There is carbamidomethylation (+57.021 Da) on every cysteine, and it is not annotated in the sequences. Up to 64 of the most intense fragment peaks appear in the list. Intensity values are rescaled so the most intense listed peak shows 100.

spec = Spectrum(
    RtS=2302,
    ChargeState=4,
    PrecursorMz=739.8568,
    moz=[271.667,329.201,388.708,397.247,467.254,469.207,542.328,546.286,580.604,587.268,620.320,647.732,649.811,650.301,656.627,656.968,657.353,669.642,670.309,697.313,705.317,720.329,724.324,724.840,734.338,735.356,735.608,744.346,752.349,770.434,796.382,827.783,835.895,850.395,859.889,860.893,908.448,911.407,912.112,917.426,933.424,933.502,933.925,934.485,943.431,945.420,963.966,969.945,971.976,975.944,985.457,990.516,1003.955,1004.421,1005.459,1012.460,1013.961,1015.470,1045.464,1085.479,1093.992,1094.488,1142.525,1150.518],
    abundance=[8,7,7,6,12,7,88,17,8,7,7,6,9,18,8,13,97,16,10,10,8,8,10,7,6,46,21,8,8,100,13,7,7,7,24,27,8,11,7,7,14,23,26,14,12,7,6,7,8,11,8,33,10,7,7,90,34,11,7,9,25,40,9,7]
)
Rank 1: GFSADHSQIAQTKDTMFTGYLDPVQAK
How sure: 90%
Calculated mass: 2955.4073 Da
Precursor error: -3.1 ppm
Taxon: Mycobacterium phage
Order not shown by the fragments: G1-I9, T12-M16, P23-K27
What each peak is: 770.434 is y7+ | 657.353 is y6+ | 1012.460 is b19++ | 542.328 is y5+ | 735.356 is prec-H2O++++ | 1094.488 is b20++ iso1 | 990.516 is y9+ | 933.925 is b17++ iso1 | 1093.992 is b20++ | 859.889 is b16++ | 933.502 is y8+ | 735.608 is prec-NH3++++ | 546.286 is y10++ | 933.424 is b17++ | 943.431 is b9+ | 467.254 is y8++ | 1003.955 is b19-NH3++ | 1142.525 is b11+ | 1085.479 is b20-NH3++ | 971.976 is y17++ | 271.667 is y5++ | 1150.518 is b21++ | 469.207 is int. FTGY

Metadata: The biological material was derived from Mycobacterium phage Bxb1. Sample conditions: material: purified phage particles; extract: SDS lysate, S-trap tryptic digest. Digestion: trypsin. The measurements were made on timsTOF Pro 2.